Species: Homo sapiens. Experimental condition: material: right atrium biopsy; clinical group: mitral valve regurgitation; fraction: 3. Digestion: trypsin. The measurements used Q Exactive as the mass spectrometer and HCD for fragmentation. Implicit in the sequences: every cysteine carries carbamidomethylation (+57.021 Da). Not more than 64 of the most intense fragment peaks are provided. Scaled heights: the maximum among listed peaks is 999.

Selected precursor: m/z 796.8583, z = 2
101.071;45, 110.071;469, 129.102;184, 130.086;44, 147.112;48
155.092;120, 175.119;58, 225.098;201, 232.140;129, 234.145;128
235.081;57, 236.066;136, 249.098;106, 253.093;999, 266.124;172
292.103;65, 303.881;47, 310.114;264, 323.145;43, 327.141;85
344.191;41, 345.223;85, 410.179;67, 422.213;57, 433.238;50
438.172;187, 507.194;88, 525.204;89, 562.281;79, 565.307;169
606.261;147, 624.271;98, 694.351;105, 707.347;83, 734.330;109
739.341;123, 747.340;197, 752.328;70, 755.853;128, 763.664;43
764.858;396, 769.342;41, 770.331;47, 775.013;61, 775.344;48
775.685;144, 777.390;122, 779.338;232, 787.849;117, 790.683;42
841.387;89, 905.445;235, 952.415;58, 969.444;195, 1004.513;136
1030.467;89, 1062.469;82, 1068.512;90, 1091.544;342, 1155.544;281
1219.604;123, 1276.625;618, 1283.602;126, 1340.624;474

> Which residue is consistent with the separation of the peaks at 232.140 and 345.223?
A difference of 113.083 is observed; it matches leucine or isoleucine (L/I), residue mass 113.084.

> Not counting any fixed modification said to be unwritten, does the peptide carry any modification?
Yes. Modification entry: oxidation on M8.

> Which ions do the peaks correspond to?
immonium Q 101.071
immonium H 110.071
y1 175.119
a2 225.098
y2 232.140
b2-H2O 235.081
b2 253.093
b3-H2O 292.103
b3 310.114
HGQ internal 323.145
y3 345.223
a4 410.179
b4 438.172
b5-H2O 507.194
b5 525.204
y5 565.307
b6-H2O 606.261
b6 624.271
y6 694.351
y13-CH4SO++ 707.347
y13++ 739.341
b7 752.328
p-CH4SO++ 764.858
y7-CH4SO 777.390
p-H2O++ 787.849
y7 841.387
y8-CH4SO 905.445
y8-NH3 952.415
y8 969.444
y9-CH4SO 1004.513
y9 1068.512
y10-CH4SO 1091.544
y10 1155.544
y11-CH4SO 1219.604
y12-CH4SO 1276.625
y11 1283.602
y12 1340.624

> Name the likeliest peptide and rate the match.
DHGQSVQM[Oxidation]EGYLGR [confident, 99%]

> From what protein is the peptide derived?
Isoform 2 of Spectrin beta chain, erythrocytic (SPTB, P11277-2), residues 2174 to 2187.

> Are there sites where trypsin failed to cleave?
No.

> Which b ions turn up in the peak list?
b2, b3, b4, b5, b6 and b7.